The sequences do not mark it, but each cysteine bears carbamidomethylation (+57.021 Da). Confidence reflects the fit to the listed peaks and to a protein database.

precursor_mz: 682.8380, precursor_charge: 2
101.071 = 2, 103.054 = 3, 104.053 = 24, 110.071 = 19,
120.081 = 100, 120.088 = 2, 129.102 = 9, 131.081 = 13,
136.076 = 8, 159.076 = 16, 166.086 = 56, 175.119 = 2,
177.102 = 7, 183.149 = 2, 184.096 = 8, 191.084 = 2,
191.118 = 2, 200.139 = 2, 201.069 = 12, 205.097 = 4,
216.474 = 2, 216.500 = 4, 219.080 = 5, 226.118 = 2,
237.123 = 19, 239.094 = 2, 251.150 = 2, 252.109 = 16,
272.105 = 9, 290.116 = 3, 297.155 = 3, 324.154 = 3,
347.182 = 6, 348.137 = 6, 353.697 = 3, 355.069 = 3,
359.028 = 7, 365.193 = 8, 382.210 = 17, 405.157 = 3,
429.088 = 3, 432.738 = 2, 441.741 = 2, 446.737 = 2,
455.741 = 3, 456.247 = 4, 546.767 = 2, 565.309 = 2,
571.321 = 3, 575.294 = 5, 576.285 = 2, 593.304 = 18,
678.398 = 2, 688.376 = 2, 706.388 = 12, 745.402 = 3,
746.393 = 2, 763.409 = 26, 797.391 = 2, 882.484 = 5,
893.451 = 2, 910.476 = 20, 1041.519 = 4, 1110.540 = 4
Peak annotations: 166.086 is y_1 +F | 237.123 is y_2 +A | 324.154 is y_3 +S | 252.109 is b_2 +HN | 365.193 is b_3 +L | 593.304 is b_4 +K(+100.02) | 706.388 is b_5 +L | 353.697 is b_5(2+) | 763.409 is b_6 +G | 382.210 is b_6(2+) | 910.476 is b_7 +F | 455.741 is b_7(2+) | 1041.519 is b_8 +M | 347.182 is b_3-H2O | 575.294 is b_4-H2O | 688.376 is b_5-H2O | 745.402 is b_6-H2O | 893.451 is b_7-NH3 | 446.737 is b_7-H2O(2+) | 1110.540 is b_9-H2O | 565.309 is a_4 | 882.484 is a_7 | 131.081 is int(SA-CO) | 159.076 is int(SA) | 177.102 is int(GF-CO) | 191.084 is int(MS-CO) | 201.069 is int(MS-H2O) | 205.097 is int(GF) | 219.080 is int(MS) | 272.105 is int(MSA-H2O) | 290.116 is int(MSA) | 456.247 is int(NLK(+100.02)) | 104.053 is imm M | 110.071 is imm H | 120.081 is imm F
Interpretation: HNLK(+100.02)LGFMSAF 90%
Mods: succinylation on K4; Formula: C63H93N15O17S; Calculated monoisotopic mass: 1363.6595 Da; Precursor mass error: +1.5 ppm; Explained intensity: 83%; Bonds covered: 9 of 10; Protein match: Dihydrolipoyllysine-residue succinyltransferase component of 2-oxoglutarate dehydrogenase complex, mitochondrial (Dlst, Q9D2G2); Residues: 275-285; Species: Mus musculus; Measured neutral mass: 1363.661 Da

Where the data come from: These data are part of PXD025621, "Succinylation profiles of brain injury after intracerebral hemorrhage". Organism: Mus musculus. Experimental condition: strain: C57BL/6; material: brain tissue; treatment: sham (saline injection); time: 3 days after surgery; extract: succinyllysine-enriched peptides. Digestion protease: trypsin. Measured on Q Exactive HF (HCD).